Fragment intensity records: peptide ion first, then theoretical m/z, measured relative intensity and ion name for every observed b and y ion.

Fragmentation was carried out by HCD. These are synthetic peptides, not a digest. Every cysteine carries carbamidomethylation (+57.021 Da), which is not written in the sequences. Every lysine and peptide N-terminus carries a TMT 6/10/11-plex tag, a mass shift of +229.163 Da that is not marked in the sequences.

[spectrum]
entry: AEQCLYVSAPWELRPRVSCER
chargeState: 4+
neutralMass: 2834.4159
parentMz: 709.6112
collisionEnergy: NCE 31
ProductMz | rel. int. | ion
175.119 | 27 | y1
301.207 | 3 | b1
391.549 | 12 | y9^3
430.250 | 6 | b2
452.227 | 2 | y7^2
528.940 | 26 | y12^3
551.224 | 2 | y4
552.619 | 8 | y13^3
558.308 | 24 | b3
581.630 | 12 | y14^3
586.819 | 7 | y9^2
614.653 | 15 | y15^3
669.007 | 22 | y16^3
706.702 | 4 | y17^3
718.339 | 54 | b4
729.384 | 3 | b16^3
744.380 | 4 | y11^2
792.907 | 82 | y12^2
828.425 | 22 | y13^2
831.423 | 90 | b5
871.941 | 100 | y14^2
887.775 | 13 | b20^3
921.476 | 58 | y15^2
994.487 | 58 | b6
1003.007 | 47 | y16^2
1059.548 | 4 | y8
1093.555 | 7 | b7
1180.587 | 5 | b8
1251.624 | 3 | b9

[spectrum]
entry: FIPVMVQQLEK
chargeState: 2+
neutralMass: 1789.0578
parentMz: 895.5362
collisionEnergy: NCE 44
ProductMz | rel. int. | ion
376.276 | 19 | y1
377.239 | 100 | b1
490.323 | 37 | b2
505.318 | 11 | y2
587.375 | 3 | b3
618.402 | 9 | y3
686.444 | 8 | b4
746.461 | 5 | y4
817.484 | 6 | b5
874.520 | 4 | y5
916.553 | 2 | b6
973.588 | 3 | y6
1044.611 | 2 | b7
1104.628 | 2 | y7
1300.750 | 5 | y9

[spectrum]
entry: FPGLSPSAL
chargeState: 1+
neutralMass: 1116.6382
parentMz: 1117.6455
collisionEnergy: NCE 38
ProductMz | rel. int. | ion
132.102 | 2 | y1
203.139 | 3 | y2
290.171 | 4 | y3
377.239 | 100 | b1
387.224 | 29 | y4
474.256 | 4 | y5
474.291 | 4 | b2
531.313 | 29 | b3
644.397 | 20 | b4
731.429 | 13 | b5
741.414 | 7 | y8
915.514 | 2 | b7

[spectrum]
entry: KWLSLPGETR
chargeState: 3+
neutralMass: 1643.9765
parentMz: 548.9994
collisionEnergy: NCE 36
ProductMz | rel. int. | ion
175.119 | 28 | y1
276.167 | 100 | y2
280.145 | 7 | y5^2
294.218 | 21 | b1^2
387.257 | 32 | b2^2
443.799 | 36 | b3^2
462.231 | 5 | y4
487.315 | 72 | b4^2
543.857 | 57 | b5^2
559.283 | 44 | y5
587.428 | 6 | b1
592.384 | 3 | b6^2
620.895 | 27 | b7^2
672.367 | 7 | y6
685.416 | 67 | b8^2
735.940 | 11 | b9^2
759.400 | 34 | y7
773.507 | 3 | b2
872.484 | 12 | y8
886.591 | 4 | b3
973.624 | 9 | b4
1058.563 | 17 | y9
1086.708 | 8 | b5

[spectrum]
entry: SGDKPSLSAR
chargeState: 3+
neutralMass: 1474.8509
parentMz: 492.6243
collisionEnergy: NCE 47
ProductMz | rel. int. | ion
175.119 | 90 | y1
246.156 | 12 | y2
317.202 | 15 | b1
333.188 | 9 | y3
374.224 | 10 | b2
423.758 | 57 | b4^2
446.272 | 10 | y4
489.251 | 100 | b3
494.311 | 13 | y7^2
515.800 | 20 | b6^2
533.304 | 10 | y5
630.357 | 31 | y6

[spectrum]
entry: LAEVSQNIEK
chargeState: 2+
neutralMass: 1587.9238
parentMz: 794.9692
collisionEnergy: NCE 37
ProductMz | rel. int. | ion
343.254 | 58 | b1
376.276 | 58 | y1
414.291 | 41 | b2
505.318 | 42 | y2
543.334 | 100 | b3
618.402 | 19 | y3
642.402 | 42 | b4
729.434 | 22 | b5
732.445 | 25 | y4
857.493 | 18 | b6
860.504 | 13 | y5
947.536 | 39 | y6
971.536 | 37 | b7
1046.604 | 19 | y7
1084.620 | 16 | b8
1175.647 | 12 | y8
1213.663 | 13 | b9
1246.684 | 21 | y9

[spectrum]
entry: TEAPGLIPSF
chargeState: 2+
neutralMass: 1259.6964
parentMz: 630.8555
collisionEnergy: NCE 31
ProductMz | rel. int. | ion
166.086 | 3 | y1
253.118 | 15 | y2
331.218 | 2 | b1
350.171 | 68 | y3
460.260 | 7 | b2
463.255 | 2 | y4
531.298 | 23 | b3
685.372 | 22 | b5
798.456 | 100 | b6
911.540 | 99 | b7

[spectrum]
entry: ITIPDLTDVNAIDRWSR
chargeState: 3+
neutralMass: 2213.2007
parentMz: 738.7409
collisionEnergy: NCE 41
ProductMz | rel. int. | ion
175.119 | 44 | y1
262.151 | 11 | y2
302.669 | 74 | y4^2
343.254 | 55 | b1
360.183 | 2 | y5^2
416.725 | 3 | y6^2
444.302 | 100 | b2
448.230 | 33 | y3
452.243 | 6 | y7^2
509.265 | 7 | y8^2
557.386 | 83 | b3
558.799 | 66 | y9^2
604.331 | 20 | y4
616.313 | 4 | y10^2
666.836 | 3 | y11^2
719.358 | 2 | y5
723.378 | 27 | y12^2
769.466 | 62 | b5
780.892 | 2 | y13^2
829.418 | 17 | y14^2
882.550 | 7 | b6
885.960 | 2 | y15^2
903.480 | 1 | y7
936.484 | 4 | y16^2
1017.522 | 2 | y8
1020.552 | 1 | b16^2
1098.624 | 11 | b8
1116.591 | 3 | y9
1657.829 | 1 | y14

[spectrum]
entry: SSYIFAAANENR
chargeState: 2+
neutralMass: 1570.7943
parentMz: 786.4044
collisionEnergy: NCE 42
ProductMz | rel. int. | ion
175.119 | 71 | y1
289.162 | 68 | y2
317.202 | 43 | b1
404.234 | 60 | b2
418.204 | 8 | y3
532.247 | 8 | y4
567.298 | 100 | b3
603.284 | 12 | y5
674.322 | 12 | y6
680.382 | 88 | b4
745.359 | 15 | y7
827.450 | 47 | b5
892.427 | 23 | y8
898.487 | 32 | b6
969.524 | 14 | b7
1005.511 | 9 | y9
1040.561 | 4 | b8
1168.575 | 5 | y10
1255.607 | 8 | y11